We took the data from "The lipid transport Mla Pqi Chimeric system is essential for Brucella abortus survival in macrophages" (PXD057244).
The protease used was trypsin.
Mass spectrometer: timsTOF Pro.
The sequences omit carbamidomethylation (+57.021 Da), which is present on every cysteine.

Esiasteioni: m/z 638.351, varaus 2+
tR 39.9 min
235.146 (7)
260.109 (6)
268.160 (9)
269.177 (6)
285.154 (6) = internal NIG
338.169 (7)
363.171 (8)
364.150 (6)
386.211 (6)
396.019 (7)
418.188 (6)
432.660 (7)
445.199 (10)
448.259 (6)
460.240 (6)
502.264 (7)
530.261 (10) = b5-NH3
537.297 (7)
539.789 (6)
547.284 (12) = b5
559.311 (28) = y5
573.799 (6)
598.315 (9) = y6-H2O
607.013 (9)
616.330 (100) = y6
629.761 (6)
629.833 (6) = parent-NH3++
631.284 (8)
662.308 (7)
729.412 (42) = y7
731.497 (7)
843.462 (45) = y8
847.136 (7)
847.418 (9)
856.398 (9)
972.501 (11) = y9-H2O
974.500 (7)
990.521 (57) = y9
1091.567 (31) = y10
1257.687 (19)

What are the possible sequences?
AITFNIGPIDSK
How sure: very high, 99%

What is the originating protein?
Cytochrome b (petB, Q57BX5), residues 301 to 312.